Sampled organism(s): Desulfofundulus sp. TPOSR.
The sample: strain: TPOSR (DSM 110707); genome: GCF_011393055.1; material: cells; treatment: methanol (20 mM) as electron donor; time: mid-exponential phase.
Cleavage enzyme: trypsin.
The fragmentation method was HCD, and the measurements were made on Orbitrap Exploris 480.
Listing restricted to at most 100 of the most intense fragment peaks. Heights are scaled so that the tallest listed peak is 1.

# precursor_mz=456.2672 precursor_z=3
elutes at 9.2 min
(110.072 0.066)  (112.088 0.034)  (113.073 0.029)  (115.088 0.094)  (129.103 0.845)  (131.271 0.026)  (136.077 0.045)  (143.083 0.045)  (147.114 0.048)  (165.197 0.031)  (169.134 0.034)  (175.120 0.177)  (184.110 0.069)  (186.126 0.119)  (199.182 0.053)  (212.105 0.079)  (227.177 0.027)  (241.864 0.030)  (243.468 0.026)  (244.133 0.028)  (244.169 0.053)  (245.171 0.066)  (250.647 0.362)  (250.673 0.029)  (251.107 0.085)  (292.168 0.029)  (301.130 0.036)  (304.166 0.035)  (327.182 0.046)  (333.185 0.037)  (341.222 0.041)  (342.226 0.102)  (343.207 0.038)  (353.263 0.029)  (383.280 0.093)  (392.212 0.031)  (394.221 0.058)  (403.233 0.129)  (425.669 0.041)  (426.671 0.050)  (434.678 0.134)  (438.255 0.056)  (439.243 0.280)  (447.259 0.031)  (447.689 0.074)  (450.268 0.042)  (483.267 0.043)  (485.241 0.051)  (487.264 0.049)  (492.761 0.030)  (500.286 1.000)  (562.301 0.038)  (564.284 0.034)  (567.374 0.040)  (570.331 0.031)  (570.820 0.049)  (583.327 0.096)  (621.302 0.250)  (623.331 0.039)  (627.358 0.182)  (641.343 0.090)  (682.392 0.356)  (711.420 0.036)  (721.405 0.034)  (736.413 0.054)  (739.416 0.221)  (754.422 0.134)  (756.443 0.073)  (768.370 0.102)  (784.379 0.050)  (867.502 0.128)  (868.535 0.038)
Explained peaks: y1 +R = 175.120, y2 +E = 304.166, y3 +V = 403.233, y4 +P = 500.286, y4^2+ = 250.647, y6^2+ +GK = 343.207, y9^2+ +PSD = 492.761, y10^2+ +R = 570.820, y11^2+ +L = 627.358, b2 +IL = 227.177, b3 +R = 383.280, b5 +PS = 567.374, b6 +D = 682.392, b7 +G = 739.416, b8 +K = 867.502, y4-NH3 = 483.267, y7-NH3^2+ = 392.212, y10-NH3^2+ = 562.301, b6-NH3^2+ = 333.185, b7-H2O = 721.405, a2 = 199.182, a7 = 711.420, precursor-H2O^3+ = 450.268, int GK = 186.126, int PSDGK = 485.241, immonium R-NH3 = 112.088
Proposed peptide: ILRPSDGKPVER (prob. 0.99)
Elemental formula: C59H103N19O18; Matched intensity: 47%; Bond coverage: 10 of 11; From protein: Quinone-modifying oxidoreductase subunit QmoA (SAMN02745219_03059, A0A1M6L541); Observed mass: 1365.780 Da; Order not fixed by the main ion series: P4-S5